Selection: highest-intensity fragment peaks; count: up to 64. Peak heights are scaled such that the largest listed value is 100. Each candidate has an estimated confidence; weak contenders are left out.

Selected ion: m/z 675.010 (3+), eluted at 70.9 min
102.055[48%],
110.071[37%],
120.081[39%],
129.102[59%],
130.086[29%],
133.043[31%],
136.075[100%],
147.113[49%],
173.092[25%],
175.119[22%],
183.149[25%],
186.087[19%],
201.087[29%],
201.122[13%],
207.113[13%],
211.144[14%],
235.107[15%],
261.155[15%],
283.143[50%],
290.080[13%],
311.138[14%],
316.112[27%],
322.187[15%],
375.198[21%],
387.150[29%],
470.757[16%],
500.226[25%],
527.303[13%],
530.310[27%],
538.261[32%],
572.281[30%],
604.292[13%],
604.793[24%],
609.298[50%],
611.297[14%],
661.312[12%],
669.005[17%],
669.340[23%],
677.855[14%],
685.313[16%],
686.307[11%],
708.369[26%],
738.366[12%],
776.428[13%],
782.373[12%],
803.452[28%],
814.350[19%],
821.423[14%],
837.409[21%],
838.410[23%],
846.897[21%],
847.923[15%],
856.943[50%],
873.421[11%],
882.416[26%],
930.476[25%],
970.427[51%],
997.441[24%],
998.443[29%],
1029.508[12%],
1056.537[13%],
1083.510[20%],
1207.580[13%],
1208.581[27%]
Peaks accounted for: 147.11 y1 +K; 803.45 y7; 470.76 y8(2+) +H; 527.30 y9(2+) +I; 821.42 y14(2+); 856.94 y15(2+) +A; 930.48 y16(2+) +F; 311.14 b2 +YF; 970.43 b8; 1083.51 b9 +I; 661.31 b11(2+) +HT; 782.37 b13(2+) +LE; 846.90 b14(2+) +E; 882.42 b15(2+) +A; 129.10 y1-H2O; 130.09 y1-NH3; 873.42 b15-H2O(2+); 283.14 a2; 669.01 precursor-H2O(3+); 669.34 precursor-NH3(3+); 173.09 int AT; 102.06 imm(E); 110.07 imm(H); 120.08 imm(F); 136.08 imm(Y)
Interpretation: YFATDRTDIHTLEEAIK (very strong)
Calculated monoisotopic mass: 2022.0058 Da
Share of listed intensity explained: 50%
Backbone bonds with an ion: 11 of 16
Residues the ladder does not order: T4-D8, L12-E13
Probably co-isolated: AEDAINAEPLC[+57.0215]EVAYNNK (3+, m/z 674.31): 201.09 b2; 261.16 y2; 316.11 b3; 375.20 y3; 387.15 b4; 538.26 y4; 609.30 y5; 685.31 b7; 708.37 y6; 837.41 y7; 997.44 y8; 1207.58 y10

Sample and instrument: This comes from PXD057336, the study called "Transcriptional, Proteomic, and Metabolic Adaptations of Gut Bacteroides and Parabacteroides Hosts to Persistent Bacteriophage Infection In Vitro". Protease: trypsin. The instrument in this experiment was Orbitrap Exploris 480; ions were fragmented by HCD.